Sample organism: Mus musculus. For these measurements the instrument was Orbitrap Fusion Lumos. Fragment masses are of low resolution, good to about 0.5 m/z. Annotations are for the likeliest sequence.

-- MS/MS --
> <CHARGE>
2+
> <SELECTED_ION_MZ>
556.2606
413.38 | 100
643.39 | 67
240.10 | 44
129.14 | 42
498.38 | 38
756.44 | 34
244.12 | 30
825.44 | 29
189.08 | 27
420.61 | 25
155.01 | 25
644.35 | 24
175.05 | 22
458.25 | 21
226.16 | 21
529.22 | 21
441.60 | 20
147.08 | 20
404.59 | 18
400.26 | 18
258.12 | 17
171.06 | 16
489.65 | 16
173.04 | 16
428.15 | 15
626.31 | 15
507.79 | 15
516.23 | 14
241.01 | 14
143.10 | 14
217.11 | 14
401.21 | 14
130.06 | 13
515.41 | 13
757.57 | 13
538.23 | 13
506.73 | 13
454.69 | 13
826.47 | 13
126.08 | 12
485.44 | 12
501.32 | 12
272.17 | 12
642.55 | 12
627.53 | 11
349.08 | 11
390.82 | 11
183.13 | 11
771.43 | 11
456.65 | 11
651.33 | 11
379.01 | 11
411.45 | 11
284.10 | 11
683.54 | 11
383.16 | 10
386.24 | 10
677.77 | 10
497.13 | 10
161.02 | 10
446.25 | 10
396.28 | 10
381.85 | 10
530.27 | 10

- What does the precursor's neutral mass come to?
  That works out to 1110.507 Da: (m/z − 1.00728) × 2.

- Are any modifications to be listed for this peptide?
  Yes, it is modified: phosphorylation on S8.

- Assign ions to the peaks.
  * 240.10 = b2-NH3
* 244.12 = y2-H3PO4
* 175.05 = y1
* 458.25 = y4-H3PO4
* 529.22 = y5-H3PO4
* 538.23 = b5-H2O or y4-H2O
* 530.27 = y5-H3PO4 M+1

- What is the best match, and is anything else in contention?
  QKDLAVDS[+79.9663]R
Conf.: 90%
Also possible: STS[+79.9663]LNERPK [5%]